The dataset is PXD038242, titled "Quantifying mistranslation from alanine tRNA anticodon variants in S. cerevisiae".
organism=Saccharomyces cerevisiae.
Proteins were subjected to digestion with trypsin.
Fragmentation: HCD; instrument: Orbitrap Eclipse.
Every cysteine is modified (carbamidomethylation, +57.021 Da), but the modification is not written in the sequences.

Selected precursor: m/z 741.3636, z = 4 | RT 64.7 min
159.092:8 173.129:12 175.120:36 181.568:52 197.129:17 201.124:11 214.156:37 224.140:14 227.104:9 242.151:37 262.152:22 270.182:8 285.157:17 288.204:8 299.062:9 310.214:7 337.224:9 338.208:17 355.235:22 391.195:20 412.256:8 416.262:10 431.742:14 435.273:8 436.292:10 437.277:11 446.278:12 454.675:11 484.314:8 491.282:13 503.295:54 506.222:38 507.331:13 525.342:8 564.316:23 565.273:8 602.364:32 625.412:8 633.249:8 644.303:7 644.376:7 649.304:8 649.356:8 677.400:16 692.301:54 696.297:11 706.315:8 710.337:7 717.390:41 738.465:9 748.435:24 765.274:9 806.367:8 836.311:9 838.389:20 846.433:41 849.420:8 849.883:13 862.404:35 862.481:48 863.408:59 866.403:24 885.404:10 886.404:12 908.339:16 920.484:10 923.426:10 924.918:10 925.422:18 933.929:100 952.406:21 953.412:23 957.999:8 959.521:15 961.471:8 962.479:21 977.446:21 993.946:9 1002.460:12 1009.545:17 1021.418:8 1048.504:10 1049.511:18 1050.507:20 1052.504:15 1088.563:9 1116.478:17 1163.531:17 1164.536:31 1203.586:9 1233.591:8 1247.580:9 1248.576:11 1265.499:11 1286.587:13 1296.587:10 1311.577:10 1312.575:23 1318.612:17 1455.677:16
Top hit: LALHELANFSPANEHDDEIEDVSQLR (almost certain)
Modified residues: none; Explained intensity: 36%; Backbone bonds with an ion: 21 of 25; Source protein: HAT1-interacting factor 1 (HIF1, Q12373); Organism: Saccharomyces cerevisiae; Observed mass: 2961.425 Da; Order not shown by the fragments: L1-H4, N13-E14
Fragment matches:
ion	m/z
y1	175.120
y2	288.204
y3	416.262
b8++	431.742
b4	435.273
y4	503.295
b5	564.316
y5	602.364
b6	677.400
y6	717.390
b7	748.435
y7	846.433
y14++	849.883
b8	862.481
y15++	885.404
y16-H2O++	924.918
y16-NH3++	925.422
y16++	933.929
y8	959.521
y17++	977.446
b18-NH3++	993.946
b18++	1002.460
b9	1009.545
y9	1088.563
y10	1203.586
y11	1318.612
y12	1455.677